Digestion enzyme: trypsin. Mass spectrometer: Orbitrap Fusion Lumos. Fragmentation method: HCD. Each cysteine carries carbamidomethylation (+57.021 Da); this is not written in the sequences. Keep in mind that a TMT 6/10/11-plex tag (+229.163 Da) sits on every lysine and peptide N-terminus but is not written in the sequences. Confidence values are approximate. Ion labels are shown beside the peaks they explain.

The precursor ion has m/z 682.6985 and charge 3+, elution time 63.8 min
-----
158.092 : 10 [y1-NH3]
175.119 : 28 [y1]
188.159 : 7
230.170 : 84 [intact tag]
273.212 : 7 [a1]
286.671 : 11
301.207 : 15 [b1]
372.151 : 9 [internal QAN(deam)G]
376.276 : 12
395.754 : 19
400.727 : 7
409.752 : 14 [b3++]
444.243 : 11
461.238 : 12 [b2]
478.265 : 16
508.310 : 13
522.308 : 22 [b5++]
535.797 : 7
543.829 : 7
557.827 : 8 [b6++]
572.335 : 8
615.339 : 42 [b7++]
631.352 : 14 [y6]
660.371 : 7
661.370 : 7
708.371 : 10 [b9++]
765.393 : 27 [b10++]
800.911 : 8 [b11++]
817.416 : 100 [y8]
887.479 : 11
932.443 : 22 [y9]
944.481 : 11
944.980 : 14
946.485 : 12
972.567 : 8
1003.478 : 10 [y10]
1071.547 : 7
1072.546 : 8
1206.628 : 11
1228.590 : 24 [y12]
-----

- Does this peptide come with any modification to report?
  Yes, record deamidation on N7.

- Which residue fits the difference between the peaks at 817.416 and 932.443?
  Peak-to-peak difference 115.027; matches asparagine (N) with deamidation, residue mass 115.027.

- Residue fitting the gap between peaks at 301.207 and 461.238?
  The separation is 160.031, consistent with cysteine (C) with carbamidomethylation at residue mass 160.031.

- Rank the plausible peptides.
  ACKPQAN(deam)GENAISAR
Assignment confidence: 99%

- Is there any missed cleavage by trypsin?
  No site was missed.

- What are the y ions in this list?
  y1, y6, y8, y9, y10 and y12.